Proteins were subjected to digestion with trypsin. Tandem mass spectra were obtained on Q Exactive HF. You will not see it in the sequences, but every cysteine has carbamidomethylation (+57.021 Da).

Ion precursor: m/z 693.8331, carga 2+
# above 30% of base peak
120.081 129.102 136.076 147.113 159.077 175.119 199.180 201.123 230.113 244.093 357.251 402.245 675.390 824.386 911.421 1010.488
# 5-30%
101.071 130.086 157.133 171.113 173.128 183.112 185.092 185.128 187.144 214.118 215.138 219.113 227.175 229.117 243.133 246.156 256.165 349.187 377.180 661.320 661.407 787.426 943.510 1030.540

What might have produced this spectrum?
SAAFVSYGSDGGIR (99%)

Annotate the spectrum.
120.08,Imm-F
136.08,Imm-Y
159.08,b2
171.11,internal GI
175.12,y1
219.11,internal AF
230.11,b3
349.19,a4
377.18,b4
402.25,y4
661.32,y7
824.39,y8
911.42,y9
1010.49,y10

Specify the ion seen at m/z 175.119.
m/z 175.119 = y1; the last residue (R), charge 1+.

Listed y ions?
y1, y4, y7, y8, y9 and y10.

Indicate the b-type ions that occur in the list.
b2, b3 and b4.

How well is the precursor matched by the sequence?
Calculation gives m/z 693.8360, hence an error of -4.2 ppm.